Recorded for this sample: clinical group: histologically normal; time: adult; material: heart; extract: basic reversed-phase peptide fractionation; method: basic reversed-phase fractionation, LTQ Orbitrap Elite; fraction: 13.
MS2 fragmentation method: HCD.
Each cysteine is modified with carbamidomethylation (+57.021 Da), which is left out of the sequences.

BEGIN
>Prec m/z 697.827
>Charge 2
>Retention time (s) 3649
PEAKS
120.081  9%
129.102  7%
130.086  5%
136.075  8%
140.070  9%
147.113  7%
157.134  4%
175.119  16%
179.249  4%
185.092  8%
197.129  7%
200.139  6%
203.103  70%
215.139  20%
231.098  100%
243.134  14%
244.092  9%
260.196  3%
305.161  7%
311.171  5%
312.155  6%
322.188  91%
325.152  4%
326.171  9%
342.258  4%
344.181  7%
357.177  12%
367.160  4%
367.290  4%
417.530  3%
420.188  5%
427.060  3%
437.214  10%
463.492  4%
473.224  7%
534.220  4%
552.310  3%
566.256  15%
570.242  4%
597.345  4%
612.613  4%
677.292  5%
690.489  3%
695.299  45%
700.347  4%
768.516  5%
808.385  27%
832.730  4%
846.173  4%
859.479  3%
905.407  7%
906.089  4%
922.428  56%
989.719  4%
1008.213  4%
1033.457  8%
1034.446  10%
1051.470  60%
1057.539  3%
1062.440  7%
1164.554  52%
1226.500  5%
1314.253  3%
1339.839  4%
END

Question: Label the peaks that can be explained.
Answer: [(175.12, "y1 +R"), (322.19, "y2 +F"), (437.21, "y3 +D"), (566.26, "y4 +E"), (695.30, "y5 +E"), (808.39, "y6 +I"), (922.43, "y7 +N"), (1051.47, "y8 +E"), (1164.55, "y9 +I"), (231.10, "b2 +TQ(+0.98)"), (344.18, "b3 +I"), (473.22, "b4 +E"), (700.35, "b6 +NI"), (305.16, "y2-NH3"), (420.19, "y3-NH3"), (677.29, "y5-H2O"), (905.41, "y7-NH3"), (1033.46, "y8-H2O"), (1034.45, "y8-NH3"), (326.17, "b3-H2O"), (570.24, "b5-NH3"), (203.10, "a2"), (215.14, "internal-Q(+0.98)I-CO"), (243.13, "internal-Q(+0.98)I"), (244.09, "internal-EN"), (357.18, "internal-IEN"), (120.08, "F immonium")]

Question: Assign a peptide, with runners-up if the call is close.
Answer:
#1 TQ(+0.98)IENIEEDFR [0.99]